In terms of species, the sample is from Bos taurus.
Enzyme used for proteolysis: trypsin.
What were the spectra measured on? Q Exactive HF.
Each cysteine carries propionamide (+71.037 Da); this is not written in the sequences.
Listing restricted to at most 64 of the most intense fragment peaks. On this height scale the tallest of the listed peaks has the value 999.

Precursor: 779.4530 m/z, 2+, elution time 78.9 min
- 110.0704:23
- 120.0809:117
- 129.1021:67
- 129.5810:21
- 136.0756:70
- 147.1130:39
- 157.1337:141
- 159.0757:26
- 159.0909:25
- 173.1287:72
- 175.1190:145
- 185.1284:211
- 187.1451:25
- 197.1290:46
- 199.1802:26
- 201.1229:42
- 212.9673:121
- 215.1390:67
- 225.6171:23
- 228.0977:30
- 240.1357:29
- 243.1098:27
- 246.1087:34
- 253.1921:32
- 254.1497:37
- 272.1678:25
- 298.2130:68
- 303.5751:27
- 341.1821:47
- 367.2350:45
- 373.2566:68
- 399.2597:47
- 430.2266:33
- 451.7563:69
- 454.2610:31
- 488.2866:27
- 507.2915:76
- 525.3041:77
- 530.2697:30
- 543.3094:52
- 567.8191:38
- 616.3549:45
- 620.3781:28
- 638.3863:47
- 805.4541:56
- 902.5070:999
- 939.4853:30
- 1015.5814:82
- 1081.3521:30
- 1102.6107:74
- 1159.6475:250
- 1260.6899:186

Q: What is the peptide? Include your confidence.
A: ALLTGSLPGFIDVVR (prob. 0.99)

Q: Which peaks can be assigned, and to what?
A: 120.0809 (immonium F); 157.1337 (a2); 159.0757 (internal-TG); 173.1287 (internal-SL-CO); 175.1190 (y1); 185.1284 (b2); 187.1451 (internal-LT-CO); 197.1290 (internal-LT-H2O); 201.1229 (internal-SL); 215.1390 (internal-LT); 228.0977 (internal-TGS-H2O); 246.1087 (internal-TGS); 298.2130 (b3); 373.2566 (y3); 399.2597 (b4); 451.7563 (y8²⁺); 488.2866 (y4); 525.3041 (b6-H2O); 543.3094 (b6); 638.3863 (b7-H2O); 805.4541 (y7); 902.5070 (y8); 1015.5814 (y9); 1102.6107 (y10); 1159.6475 (y11); 1260.6899 (y12)

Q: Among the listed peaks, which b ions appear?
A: b2, b3, b4 and b6.

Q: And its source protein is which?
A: Phosphatidylinositol glycan anchor biosynthesis class G (PIGG, A0AAF6DLK5), residues 119 to 133.

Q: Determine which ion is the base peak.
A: m/z 902.5070 is assigned as y8, that is, the last 8 residues (PGFIDVVR), charge 1+.